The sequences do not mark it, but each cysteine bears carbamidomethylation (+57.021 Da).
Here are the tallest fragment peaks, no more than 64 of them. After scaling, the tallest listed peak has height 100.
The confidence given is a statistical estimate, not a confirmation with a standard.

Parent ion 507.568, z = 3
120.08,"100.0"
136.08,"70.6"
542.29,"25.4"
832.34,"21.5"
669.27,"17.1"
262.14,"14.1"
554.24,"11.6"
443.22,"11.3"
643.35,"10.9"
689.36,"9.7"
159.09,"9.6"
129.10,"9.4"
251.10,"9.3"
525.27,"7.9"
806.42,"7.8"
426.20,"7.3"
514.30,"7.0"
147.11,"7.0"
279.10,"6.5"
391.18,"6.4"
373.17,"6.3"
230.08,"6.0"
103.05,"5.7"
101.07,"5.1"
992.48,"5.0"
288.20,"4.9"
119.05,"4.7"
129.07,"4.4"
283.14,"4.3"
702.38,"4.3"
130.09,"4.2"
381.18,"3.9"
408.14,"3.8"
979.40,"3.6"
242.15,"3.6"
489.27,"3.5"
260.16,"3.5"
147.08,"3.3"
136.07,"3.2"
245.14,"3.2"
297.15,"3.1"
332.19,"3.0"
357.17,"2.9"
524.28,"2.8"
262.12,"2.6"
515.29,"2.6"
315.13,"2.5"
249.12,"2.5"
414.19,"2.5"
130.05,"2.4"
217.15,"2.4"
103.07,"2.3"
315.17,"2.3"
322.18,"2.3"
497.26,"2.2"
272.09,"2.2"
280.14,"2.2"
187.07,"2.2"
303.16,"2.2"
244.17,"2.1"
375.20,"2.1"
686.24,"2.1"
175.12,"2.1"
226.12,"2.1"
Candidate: KGEQVFYDYEDK
Confidence: 0.99
Mods: none
Elemental formula: C69H97N15O24
Share of listed intensity explained: 73%
Bond coverage: 9 of 11
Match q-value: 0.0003
Species: Physcomitrium patens
Order not shown by the fragments: K1-E3
Matched peaks:
imm. Q 101.07
imm. F 120.08
y1-H2O 129.10
y1-NH3 130.09
imm. Y 136.08
y1 147.11
int. GE 187.07
int. YD-CO 251.10
y2 262.14
int. YD 279.10
b3-H2O 297.15
int. GEQ 315.13
b3 315.17
int. EQV 357.17
y3-H2O 373.17
y3 391.18
int. DYE 408.14
b4 443.22
a5 514.30
b5-H2O 524.28
b5-NH3 525.27
b5 542.29
y4 554.24
y5 669.27
b6 689.36
y6 832.34
y7 979.40

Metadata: Origin (species): Physcomitrium patens. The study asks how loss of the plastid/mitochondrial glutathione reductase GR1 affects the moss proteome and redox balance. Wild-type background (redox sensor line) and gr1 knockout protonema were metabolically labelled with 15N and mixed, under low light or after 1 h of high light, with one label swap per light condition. Conditions of this sample: material: protonema; treatment: high light; time: 1 h; mixed genotypes: wild type background (plastid roGFP2 sensor line) and gr1 knockout. Digestion enzyme: trypsin. The peptide ions were fragmented by HCD; the mass spectrometer was Q Exactive.